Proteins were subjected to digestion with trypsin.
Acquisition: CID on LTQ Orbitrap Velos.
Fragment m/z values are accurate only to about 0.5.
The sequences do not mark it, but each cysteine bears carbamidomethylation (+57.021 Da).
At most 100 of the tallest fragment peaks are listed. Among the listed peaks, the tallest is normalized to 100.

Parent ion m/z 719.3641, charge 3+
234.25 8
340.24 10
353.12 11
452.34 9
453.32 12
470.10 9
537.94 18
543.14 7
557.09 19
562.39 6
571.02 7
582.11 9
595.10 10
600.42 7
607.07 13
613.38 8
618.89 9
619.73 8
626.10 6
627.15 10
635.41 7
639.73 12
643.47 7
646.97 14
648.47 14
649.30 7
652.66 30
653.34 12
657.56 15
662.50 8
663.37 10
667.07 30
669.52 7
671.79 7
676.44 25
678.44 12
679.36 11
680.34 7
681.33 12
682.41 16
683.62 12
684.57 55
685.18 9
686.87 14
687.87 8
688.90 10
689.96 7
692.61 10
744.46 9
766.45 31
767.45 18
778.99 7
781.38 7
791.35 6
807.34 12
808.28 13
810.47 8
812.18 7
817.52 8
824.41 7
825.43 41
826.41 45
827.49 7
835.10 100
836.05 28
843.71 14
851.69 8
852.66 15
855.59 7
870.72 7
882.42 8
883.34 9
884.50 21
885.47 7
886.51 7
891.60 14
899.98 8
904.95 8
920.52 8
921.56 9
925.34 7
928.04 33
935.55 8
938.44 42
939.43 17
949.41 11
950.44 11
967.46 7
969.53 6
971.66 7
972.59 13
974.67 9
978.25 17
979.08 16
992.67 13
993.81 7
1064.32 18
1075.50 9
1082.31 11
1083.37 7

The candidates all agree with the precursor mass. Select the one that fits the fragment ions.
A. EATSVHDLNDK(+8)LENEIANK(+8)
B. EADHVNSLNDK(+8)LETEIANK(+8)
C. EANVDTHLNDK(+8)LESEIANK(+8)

(A)

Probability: 0.99
Peaks accounted for: 340.24: y(3) | 453.32: y(4) | 825.43: y(7) | 938.44: y(8) | 537.94: y(9)^2+ | 652.66: y(11)^2+ | 766.45: y(13)^2+ | 835.10: y(14)^2+ | 884.50: y(15)^2+ | 928.04: y(16)^2+ | 967.46: b(9) | 852.66: b(15)^2+ | 920.52: y(8)-18 | 939.43: y(8) iso1